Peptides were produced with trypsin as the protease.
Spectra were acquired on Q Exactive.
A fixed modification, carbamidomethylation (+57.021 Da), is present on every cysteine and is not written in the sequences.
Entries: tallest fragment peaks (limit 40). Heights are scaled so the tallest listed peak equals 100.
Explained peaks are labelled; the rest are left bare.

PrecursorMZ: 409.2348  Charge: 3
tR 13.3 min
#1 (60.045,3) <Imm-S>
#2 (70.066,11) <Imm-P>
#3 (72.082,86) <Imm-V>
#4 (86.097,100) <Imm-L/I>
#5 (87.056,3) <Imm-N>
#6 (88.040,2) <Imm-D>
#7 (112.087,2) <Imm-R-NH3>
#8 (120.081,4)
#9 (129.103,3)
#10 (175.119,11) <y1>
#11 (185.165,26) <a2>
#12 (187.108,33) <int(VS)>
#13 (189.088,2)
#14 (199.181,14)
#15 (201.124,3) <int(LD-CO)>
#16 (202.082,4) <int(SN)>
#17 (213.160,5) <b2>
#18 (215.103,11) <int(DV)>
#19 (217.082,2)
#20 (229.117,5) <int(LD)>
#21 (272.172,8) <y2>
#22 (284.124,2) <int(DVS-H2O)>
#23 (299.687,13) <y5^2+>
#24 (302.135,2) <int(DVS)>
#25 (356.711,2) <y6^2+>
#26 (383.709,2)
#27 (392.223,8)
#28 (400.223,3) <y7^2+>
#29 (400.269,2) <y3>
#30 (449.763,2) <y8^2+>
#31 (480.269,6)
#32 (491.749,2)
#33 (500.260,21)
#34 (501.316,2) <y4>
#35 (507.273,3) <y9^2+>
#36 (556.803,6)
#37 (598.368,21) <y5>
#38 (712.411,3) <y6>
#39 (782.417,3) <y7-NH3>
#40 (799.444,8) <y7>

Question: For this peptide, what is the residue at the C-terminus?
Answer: It is arginine (R).

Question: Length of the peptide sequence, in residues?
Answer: Number of residues: 11.

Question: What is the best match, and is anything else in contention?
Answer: VLDVSNPTKPR
ID confidence: 99%